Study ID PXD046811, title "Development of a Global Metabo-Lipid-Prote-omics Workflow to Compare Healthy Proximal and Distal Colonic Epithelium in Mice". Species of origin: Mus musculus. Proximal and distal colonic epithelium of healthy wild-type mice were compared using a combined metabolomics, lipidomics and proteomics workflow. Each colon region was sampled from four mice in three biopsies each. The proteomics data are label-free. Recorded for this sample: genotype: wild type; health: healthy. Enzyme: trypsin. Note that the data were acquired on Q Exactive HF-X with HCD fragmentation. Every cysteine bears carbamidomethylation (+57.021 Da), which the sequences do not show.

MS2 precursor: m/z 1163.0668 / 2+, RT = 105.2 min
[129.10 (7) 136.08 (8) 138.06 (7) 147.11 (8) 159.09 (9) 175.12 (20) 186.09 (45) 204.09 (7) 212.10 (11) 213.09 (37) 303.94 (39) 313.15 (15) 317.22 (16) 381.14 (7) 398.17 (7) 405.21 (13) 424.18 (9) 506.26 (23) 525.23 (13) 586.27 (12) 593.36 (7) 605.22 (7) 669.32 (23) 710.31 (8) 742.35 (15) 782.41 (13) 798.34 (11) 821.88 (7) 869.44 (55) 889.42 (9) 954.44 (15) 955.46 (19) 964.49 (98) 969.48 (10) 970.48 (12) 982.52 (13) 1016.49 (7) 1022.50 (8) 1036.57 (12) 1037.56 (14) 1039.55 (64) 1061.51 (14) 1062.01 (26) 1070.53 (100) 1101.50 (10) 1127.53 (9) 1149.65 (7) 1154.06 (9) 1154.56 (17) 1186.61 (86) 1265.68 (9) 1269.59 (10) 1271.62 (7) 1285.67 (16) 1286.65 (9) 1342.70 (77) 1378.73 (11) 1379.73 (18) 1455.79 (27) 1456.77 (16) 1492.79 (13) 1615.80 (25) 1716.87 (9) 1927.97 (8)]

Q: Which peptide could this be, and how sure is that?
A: ANPDPNTCLGVFGLSLYTTER - 99%

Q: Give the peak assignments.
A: y19(2+) at 1070.53, y17(2+) at 964.49, y10 at 1186.61, y12 at 1342.70, y9 at 1039.55, y7 at 869.44, b2 at 186.09, int(PD) at 213.09, y13 at 1455.79, y19-17(2+) at 1062.01, y4 at 506.26, y5 at 669.32, y1 at 175.12, precursor-17(2+) at 1154.56, int(PNT) at 313.15, y19-18(2+) at 1061.51, int(PDPNT) at 525.23, y3 at 405.21, y6 at 782.41, y8 at 982.52, int(PNTCL) at 586.27, int(NP) at 212.10, y15 at 1716.87, int(NPDP) at 424.18, precursor-18(2+) at 1154.06, immonium Y at 136.08, b7 at 710.31, y17 at 1927.97, b4-17 at 381.14, b4 at 398.17